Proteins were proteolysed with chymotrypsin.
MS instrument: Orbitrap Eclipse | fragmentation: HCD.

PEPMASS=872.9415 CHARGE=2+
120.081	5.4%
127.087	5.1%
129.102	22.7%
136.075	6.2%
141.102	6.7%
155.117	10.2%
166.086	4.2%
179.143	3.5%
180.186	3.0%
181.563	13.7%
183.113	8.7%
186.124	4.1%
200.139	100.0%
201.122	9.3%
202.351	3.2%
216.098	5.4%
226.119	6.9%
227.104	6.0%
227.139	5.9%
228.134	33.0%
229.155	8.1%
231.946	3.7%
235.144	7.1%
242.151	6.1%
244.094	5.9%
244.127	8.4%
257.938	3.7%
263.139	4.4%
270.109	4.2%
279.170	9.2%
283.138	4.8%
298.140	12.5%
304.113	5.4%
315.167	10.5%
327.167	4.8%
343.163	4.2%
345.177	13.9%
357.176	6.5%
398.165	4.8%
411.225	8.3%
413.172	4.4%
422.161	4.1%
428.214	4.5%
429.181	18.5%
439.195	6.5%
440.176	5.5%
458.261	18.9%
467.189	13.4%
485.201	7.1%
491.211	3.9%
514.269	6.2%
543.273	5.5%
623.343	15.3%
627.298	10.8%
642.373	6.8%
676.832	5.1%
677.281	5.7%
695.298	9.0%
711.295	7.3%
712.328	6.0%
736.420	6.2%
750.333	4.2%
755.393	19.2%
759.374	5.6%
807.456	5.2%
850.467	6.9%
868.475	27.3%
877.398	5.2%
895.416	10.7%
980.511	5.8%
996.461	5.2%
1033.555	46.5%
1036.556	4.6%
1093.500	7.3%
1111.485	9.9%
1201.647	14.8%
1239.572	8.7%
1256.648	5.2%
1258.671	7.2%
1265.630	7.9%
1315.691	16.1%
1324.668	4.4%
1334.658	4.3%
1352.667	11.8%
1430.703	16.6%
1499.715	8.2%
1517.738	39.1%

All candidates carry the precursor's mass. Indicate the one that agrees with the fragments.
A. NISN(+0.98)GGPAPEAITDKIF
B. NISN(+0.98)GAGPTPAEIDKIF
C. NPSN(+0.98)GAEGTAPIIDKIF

NISN(+0.98)GGPAPEAITDKIF, listed as A.

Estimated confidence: 99%
Peak identities: a2 (200.139), y9 (1033.555), y15 (1517.738), b2 (228.134), ITDK internal (458.261), y14 (1430.703), y13 (1315.691), y5 (623.343), y11 (1201.647), TDK internal (345.177), b3-NH3 (298.140), PEAITD internal (627.298), b3 (315.167), IS internal (201.122), y2 (279.170), b8-NH3 (695.298), IS-H2O internal (183.113), DK internal (244.127), PEAI internal (411.225), y15-H2O (1499.715), y12 (1258.671), GPA internal (226.119), y6 (736.420), PE internal (227.104), b8 (712.328), y15 2+ (759.374), imm(F) (120.081), y7 (807.456), TDK-H2O internal (327.167), GGPA internal (283.138), b4-NH3 (413.172), y1 (166.086)